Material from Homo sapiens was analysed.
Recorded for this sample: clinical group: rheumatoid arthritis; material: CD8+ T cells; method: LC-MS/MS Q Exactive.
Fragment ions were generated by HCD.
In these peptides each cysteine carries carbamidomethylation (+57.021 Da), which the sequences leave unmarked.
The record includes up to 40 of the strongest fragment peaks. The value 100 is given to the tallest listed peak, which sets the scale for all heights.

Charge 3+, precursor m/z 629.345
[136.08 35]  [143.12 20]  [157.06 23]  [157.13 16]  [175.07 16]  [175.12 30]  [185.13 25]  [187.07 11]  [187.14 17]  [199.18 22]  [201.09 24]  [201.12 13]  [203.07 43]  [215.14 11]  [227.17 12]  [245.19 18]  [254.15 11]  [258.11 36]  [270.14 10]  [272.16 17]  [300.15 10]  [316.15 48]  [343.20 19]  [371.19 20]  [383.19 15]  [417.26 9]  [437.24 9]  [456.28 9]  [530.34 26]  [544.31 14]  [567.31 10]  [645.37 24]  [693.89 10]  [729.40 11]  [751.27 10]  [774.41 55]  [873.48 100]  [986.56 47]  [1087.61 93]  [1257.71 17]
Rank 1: SDILAEGITIVEDINKR
Estimated confidence: firm, 99%
Other possibilities: n/a
Modified residues: none
Formula: C81H140N22O29
Monoisotopic mass: 1885.0157 Da
Organism: Homo sapiens
What each peak is:
  157.13 internal LA-CO
  175.07 a2
  175.12 y1
  185.13 internal LA
  187.07 internal EG
  187.14 internal IT-CO
  199.18 internal IL-CO
  201.09 internal AE
  203.07 b2
  215.14 internal IT
  227.17 internal IL
  254.15 internal GIT-H2O
  258.11 internal AEG
  272.16 internal GIT
  300.15 internal EGI
  316.15 b3
  371.19 internal LAEG
  417.26 y3
  437.24 y7²⁺
  530.34 y4
  544.31 y9²⁺
  645.37 y5
  693.89 y12²⁺
  729.40 y13²⁺
  774.41 y6
  873.48 y7
  986.56 y8
  1087.61 y9
  1257.71 y11